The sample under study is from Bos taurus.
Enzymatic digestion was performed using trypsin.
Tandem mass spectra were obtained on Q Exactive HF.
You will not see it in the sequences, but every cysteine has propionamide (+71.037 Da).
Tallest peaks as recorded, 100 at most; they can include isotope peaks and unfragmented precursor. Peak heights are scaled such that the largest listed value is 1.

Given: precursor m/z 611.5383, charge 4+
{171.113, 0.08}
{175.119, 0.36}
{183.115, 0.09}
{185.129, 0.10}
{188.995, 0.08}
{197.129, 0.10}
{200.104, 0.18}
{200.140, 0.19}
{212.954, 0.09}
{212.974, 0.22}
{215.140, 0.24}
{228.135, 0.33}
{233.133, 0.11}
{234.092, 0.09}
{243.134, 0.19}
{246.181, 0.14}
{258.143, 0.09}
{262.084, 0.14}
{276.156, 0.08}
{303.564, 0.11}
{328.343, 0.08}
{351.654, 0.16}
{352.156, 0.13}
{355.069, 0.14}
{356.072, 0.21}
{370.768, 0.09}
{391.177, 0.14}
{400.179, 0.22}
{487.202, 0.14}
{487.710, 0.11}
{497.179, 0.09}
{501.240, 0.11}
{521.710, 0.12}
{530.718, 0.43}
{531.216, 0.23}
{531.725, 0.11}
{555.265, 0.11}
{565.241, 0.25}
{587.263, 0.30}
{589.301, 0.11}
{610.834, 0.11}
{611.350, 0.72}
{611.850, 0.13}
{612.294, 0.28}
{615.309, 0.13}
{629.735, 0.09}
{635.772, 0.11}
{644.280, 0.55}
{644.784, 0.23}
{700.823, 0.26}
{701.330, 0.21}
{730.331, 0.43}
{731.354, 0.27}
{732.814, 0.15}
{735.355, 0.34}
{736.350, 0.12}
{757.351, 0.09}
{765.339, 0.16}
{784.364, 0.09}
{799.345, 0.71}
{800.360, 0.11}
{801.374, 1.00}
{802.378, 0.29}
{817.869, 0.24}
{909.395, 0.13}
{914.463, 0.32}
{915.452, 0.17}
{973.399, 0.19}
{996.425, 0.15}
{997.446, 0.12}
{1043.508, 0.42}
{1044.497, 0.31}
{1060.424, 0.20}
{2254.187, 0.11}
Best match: KAEASGADALELNLSCPHGM[Oxidation]GER
Reliability: secure, 99%
Mods: oxidation on M20
Elemental formula: C99H163N31O37S2
Monoisotopic mass: 2442.1268 Da
Precursor error: -1.1 ppm
Matched intensity: 65%
Bond coverage: 14 of 22
Taxon: Bos taurus
Measured neutral mass: 2442.124 Da
Order not fixed by the main ion series: K1-A2, E3-A7, G19-E22
What each peak is:
mz,ion
801.374,b9
799.345,y7
644.280,y11(2+)
530.718,y9(2+)
730.331,b8
1043.508,b11
175.119,y1
735.355,y7-64
228.135,internal LN
914.463,b10
587.263,y10(2+)
802.378,b9 13C
700.823,y12(2+)
565.241,y5
215.140,internal LE-28
644.784,y11(2+) 13C
531.216,y9(2+) 13C
400.179,y7(2+)
701.330,y12(2+) 13C
1060.424,y9
243.134,internal LE
973.399,y8
200.140,b2
351.654,y6(2+)
765.339,y13(2+)
996.425,y9-64
391.177,y7-18(2+)
262.084,internal SC
487.202,y8(2+)
615.309,b7
352.156,y6(2+) 13C
909.395,y8-64
521.710,y9-18(2+)
501.240,y5-64
555.265,y10-64(2+)
635.772,y11-17(2+)
185.129,internal AL
183.115,b2-17
234.092,internal SC-28